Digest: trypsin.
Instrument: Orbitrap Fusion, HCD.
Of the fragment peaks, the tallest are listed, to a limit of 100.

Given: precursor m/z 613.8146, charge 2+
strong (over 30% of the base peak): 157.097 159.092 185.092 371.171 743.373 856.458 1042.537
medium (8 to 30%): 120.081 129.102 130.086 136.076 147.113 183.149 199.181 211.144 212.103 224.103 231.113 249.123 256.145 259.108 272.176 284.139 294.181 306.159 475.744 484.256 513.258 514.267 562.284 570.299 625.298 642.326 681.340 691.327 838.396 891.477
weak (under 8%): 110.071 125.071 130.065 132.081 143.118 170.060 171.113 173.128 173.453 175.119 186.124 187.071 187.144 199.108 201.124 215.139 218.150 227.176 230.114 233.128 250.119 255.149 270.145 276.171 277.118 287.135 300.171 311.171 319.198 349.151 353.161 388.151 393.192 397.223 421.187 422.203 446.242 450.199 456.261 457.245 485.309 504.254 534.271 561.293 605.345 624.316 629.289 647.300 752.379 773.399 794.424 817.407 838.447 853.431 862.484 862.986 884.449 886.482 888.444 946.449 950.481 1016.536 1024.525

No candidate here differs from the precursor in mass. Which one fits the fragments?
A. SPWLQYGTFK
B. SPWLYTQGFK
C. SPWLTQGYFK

Final answer: C, SPWLTQGYFK.

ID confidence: 99%
Fragment annotation: 743.373 y6 | 856.458 y7 | 159.092 imm W | 1042.537 y8 | 157.097 a2 | 371.171 b3 | 185.092 b2 | 570.299 y9++ | 514.267 y4 | 284.139 int. PW | 129.102 y1-H2O | 147.113 y1 | 136.076 imm Y | 120.081 imm F | 294.181 y2 | 272.176 int. WL-CO | 642.326 y5 | 256.145 int. PW-CO | 130.086 y1-NH3 | 484.256 b4 | 625.298 y5-NH3 | 513.258 y8-NH3++ | 212.103 int. TQ-H2O | 457.245 y3 | 397.223 int. PWL | 838.447 y7-H2O | 353.161 b3-H2O | 300.171 int. WL | 450.199 int. TQGY | 752.379 b7-H2O | 456.261 a4 | 230.114 int. TQ | 287.135 int. TQG | 276.171 y2-H2O | 215.139 int. LT | 349.151 int. QGY | 187.144 int. LT-CO | 1024.525 y8-H2O | 561.293 y9-H2O++